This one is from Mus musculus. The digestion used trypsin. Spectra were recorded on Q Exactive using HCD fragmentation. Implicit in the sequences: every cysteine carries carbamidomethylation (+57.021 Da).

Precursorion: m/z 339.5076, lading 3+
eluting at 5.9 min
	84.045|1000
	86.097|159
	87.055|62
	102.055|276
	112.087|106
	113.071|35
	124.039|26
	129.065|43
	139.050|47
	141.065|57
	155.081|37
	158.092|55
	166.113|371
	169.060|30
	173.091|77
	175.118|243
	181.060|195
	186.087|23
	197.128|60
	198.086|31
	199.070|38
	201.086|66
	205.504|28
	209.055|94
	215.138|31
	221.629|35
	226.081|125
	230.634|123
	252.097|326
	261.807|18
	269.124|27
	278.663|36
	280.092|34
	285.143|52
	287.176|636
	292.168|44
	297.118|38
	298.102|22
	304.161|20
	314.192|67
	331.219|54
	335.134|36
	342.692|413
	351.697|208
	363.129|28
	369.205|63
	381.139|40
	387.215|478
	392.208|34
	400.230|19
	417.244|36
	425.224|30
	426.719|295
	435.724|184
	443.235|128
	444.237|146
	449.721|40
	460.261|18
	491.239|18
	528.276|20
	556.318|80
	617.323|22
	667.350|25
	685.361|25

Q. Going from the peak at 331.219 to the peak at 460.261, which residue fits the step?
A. With a residue mass of 129.043, glutamate (E) matches the gap of 129.042.

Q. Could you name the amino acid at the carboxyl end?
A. Arginine, symbol R.

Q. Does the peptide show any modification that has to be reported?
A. No, nothing to report.

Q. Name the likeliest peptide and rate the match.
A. ENAELERR
Probability: 99%

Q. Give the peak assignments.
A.
84.045: imm. E-H2O
86.097: imm. L/I
87.055: imm. N
102.055: a1
112.087: imm. R-NH3
158.092: y1-NH3
166.113: y2^2+
173.091: AE-CO internal
175.118: y1
186.087: NA internal
201.086: AE internal
221.629: y3-H2O^2+
226.081: b2-H2O
230.634: y3^2+
278.663: y4-NH3^2+
287.176: y4^2+
297.118: b3-H2O
298.102: b3-NH3
314.192: y2-NH3
331.219: y2
342.692: y5-H2O^2+
351.697: y5^2+
387.215: y6^2+
435.724: y7-NH3^2+
443.235: y3-NH3
444.237: y7^2+
460.261: y3
528.276: ELER internal
556.318: y4-NH3
685.361: y5-NH3